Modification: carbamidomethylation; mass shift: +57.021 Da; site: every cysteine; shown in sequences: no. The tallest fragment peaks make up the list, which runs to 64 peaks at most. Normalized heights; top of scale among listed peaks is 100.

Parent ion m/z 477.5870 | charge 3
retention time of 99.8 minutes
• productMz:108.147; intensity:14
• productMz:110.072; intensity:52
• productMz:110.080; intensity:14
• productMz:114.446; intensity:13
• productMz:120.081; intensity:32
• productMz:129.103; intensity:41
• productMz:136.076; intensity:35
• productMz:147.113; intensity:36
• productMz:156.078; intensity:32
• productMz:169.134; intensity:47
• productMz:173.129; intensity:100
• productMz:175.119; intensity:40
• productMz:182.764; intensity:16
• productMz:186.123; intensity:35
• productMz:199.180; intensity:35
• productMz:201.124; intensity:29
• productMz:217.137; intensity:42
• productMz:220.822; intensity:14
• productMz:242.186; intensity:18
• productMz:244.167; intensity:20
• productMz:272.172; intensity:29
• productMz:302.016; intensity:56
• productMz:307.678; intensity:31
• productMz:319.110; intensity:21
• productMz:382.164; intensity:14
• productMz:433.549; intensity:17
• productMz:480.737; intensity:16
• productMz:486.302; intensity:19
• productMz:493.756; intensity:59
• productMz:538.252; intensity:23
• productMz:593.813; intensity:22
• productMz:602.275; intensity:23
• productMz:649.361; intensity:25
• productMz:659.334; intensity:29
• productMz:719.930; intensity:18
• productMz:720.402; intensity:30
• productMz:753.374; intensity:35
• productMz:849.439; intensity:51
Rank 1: IMSLHEAYITPR, 0.99
Mods: none | Matched intensity: 37% | Protein: Striated muscle preferentially expressed protein kinase (SPEG, Q15772) | Location: 3022-3033
Peak labels: imm(H) at 110.072, imm(Y) at 136.076, y1 at 175.119, a2 at 217.137, y2 at 272.172, y4 at 486.302, y8(2+) at 493.756, y10(2+) at 593.813, y5 at 649.361, y11(2+) at 659.334, y6 at 720.402, y7 at 849.439

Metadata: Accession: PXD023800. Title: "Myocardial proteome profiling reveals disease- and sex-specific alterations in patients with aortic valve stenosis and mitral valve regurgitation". Source species: Homo sapiens. Proteolytic enzyme: trypsin. These are HCD spectra.